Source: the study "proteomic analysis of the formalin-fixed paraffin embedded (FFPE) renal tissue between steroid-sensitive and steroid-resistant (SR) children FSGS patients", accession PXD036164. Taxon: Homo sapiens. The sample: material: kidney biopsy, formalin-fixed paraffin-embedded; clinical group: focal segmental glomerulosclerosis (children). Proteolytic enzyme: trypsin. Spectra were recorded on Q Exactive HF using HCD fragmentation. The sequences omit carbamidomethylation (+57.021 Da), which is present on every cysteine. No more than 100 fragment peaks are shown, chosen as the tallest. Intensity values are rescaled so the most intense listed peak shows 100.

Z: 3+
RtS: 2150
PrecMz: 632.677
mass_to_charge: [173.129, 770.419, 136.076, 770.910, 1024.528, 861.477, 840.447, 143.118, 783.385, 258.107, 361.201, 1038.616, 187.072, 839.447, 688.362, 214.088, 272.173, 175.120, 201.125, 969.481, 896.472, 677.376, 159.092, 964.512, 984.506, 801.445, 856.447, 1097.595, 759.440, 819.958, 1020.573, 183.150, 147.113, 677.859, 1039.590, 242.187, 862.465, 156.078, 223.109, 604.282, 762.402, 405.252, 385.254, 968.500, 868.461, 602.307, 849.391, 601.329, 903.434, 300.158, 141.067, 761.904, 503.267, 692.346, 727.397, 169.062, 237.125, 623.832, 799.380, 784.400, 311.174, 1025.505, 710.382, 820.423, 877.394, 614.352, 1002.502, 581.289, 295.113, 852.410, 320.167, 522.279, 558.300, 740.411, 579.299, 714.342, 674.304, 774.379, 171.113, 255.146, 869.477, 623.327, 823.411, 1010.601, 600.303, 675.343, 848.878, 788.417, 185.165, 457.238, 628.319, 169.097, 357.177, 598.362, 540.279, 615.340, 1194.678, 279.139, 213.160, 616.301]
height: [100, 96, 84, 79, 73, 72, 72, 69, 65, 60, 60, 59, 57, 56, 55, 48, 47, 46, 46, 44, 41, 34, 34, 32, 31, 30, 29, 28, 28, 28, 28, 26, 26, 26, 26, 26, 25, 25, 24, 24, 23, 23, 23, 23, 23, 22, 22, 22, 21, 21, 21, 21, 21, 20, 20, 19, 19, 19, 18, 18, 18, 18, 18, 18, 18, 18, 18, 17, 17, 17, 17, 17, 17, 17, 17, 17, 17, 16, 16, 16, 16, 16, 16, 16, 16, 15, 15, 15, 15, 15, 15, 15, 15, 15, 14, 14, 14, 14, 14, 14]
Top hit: ADAVWNK[+14.0157]IQEENVIPR
Chance of being right: 85%
Molecular formula: C84H134N24O26; Cleavages seen: 12 of 15; Protein match: Leucine-rich PPR motif-containing protein, mitochondrial (LRPPRC, P42704); Protein's organism: Homo sapiens; Measured neutral mass: 1895.009 Da
What each peak is:
W immonium 159.09
b(2)-H2O 169.06
y(1) 175.12
b(2) 187.07
y(2)-NH3 255.15
b(3) 258.11
y(2) 272.17
b(4) 357.18
y(3) 385.25
y(5) 598.36
y(11) 2+ 677.38
y(6)-NH3 710.38
y(6) 727.40
y(12)-NH3 2+ 761.90
y(12)-NH3 2+ iso1 762.40
y(12) 2+ 770.42
y(13) 2+ 819.96
y(7) 856.45
y(8) 984.51
y(9) 1097.60